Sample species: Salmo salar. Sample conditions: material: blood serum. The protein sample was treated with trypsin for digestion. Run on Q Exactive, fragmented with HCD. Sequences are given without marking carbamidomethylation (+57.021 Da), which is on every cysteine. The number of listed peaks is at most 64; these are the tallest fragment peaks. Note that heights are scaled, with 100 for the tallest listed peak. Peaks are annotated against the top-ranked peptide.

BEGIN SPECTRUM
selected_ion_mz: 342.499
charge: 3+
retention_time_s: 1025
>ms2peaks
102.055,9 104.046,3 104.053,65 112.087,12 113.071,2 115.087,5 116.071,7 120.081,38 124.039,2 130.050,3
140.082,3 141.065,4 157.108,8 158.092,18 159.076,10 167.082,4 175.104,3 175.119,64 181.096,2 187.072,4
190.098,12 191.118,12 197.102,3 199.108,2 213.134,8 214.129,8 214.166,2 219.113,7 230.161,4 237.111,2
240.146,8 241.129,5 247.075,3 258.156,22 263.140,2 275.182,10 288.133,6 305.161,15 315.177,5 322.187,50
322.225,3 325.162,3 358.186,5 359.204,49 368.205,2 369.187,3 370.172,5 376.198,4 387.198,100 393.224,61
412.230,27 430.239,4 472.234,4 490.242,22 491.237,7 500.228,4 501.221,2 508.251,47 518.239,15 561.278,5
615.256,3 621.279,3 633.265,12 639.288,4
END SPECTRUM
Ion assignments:
mz,ion
387.20,b3
104.05,M immonium
175.12,y1
393.22,y3
322.19,y2
359.20,a3
508.25,y4
120.08,F immonium
258.16,b2
490.24,y4-H2O
158.09,y1-NH3
305.16,y2-NH3
518.24,b4
112.09,R-NH3 immonium
633.27,b5
191.12,AF-CO internal
159.08,DA-CO internal
102.06,E immonium
240.15,b2-H2O
157.11,y1-H2O
219.11,AF internal
370.17,b3-NH3
241.13,b2-NH3
187.07,DA internal
230.16,a2
639.29,y5
376.20,y3-NH3
500.23,b4-H2O
369.19,b3-H2O
247.08,MD internal
621.28,y5-H2O
615.26,b5-H2O
ID: RTEMDAFR (prob. 99%)
Modifications: none; Theoretical neutral mass: 1024.4760 Da; Share of listed intensity explained: 81%; Measured neutral mass: 1024.475 Da